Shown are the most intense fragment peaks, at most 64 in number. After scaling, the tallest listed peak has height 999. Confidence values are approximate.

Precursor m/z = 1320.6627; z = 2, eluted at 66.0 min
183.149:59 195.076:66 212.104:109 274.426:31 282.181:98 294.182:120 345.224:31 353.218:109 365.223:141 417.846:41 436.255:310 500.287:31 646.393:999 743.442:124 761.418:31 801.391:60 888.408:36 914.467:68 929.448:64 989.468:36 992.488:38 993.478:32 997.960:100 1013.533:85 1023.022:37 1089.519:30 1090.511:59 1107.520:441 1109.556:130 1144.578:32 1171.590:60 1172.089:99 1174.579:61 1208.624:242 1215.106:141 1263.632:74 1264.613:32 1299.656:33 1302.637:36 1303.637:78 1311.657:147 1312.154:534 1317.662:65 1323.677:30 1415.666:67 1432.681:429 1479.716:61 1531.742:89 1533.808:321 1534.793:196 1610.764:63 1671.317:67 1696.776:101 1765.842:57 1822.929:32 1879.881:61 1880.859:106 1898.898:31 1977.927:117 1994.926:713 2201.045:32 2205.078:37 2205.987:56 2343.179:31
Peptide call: NPSPAGSPQRDPLDVSFNDPIAAFK, probability 99%
PTMs: none
Formula: C117H178N32O38
Share of listed intensity explained: 79%
Bond coverage: 14 of 24
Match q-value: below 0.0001
Organism: Drosophila melanogaster
Peak annotations:
183.149 59 unknown
195.076 66 b2-17
212.104 109 b2
274.426 31 unknown
282.181 98 internal PIA
294.182 120 y2
345.224 31 unknown
353.218 109 internal PIAA
365.223 141 y3
417.846 41 unknown
436.255 310 y4
500.287 31 internal PIAAF
646.393 999 y6
743.442 124 unknown
761.418 31 y7
801.391 60 b16-17^2
888.408 36 unknown
914.467 68 unknown
929.448 64 unknown
989.468 36 b19-17^2
992.488 38 b10
993.478 32 unknown
997.960 100 b19^2
1013.533 85 unknown
1023.022 37 unknown
1089.519 30 b11-18
1090.511 59 b11-17
1107.520 441 b11
1109.556 130 y10
1144.578 32 unknown
1171.590 60 y22^2
1172.089 99 y22^2 iso1
1174.579 61 unknown
1208.624 242 y11
1215.106 141 y23^2
1263.632 74 y24^2
1264.613 32 unknown
1299.656 33 b13-18
1302.637 36 unknown
1303.637 78 unknown
1311.657 147 p-18^2
1312.154 534 p-17^2
1317.662 65 b13
1323.677 30 y12
1415.666 67 b14-17
1432.681 429 b14
1479.716 61 unknown
1531.742 89 b15
1533.808 321 y14
1534.793 196 unknown
1610.764 63 unknown
1671.317 67 unknown
1696.776 101 unknown
1765.842 57 b17
1822.929 32 unknown
1879.881 61 b18
1880.859 106 unknown
1898.898 31 unknown
1977.927 117 b19-17
1994.926 713 b19
2201.045 32 unknown
2205.078 37 b21
2205.987 56 unknown
2343.179 31 unknown

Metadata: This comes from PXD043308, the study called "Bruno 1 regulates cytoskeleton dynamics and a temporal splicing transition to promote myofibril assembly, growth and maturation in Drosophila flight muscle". Taxonomy: Drosophila melanogaster. Experimental condition: material: flight muscle. enzyme=trypsin. The spectra come from Q Exactive HF, and fragmentation was by HCD.